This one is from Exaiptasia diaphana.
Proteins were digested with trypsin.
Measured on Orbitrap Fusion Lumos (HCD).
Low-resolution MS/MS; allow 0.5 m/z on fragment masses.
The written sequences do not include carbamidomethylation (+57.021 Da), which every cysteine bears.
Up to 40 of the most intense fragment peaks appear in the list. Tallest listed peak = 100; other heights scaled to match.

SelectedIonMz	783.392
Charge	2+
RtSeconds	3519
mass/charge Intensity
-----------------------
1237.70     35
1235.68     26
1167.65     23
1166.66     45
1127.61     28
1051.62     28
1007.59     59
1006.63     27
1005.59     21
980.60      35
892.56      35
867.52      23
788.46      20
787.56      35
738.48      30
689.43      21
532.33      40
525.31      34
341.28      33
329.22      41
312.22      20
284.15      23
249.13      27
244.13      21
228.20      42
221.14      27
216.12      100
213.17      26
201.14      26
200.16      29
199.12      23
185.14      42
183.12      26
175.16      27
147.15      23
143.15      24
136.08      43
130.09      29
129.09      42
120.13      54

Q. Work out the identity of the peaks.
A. y1-H2O 129.09 | immonium Y 136.08 | y1 147.15 | b2-NH3 199.12 | b2 216.12 | b3-NH3 312.22 | b3 329.22 | y4 525.31 | y6 738.48 | y7 867.52 | y8 980.60 | y9 1051.62 | y10 1166.66 | y10 M+1 1167.65 | y11 1237.70

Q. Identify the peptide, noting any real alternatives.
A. {"TNLADALENVYQSK": "confident, 99%"}

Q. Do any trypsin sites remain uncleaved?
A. No.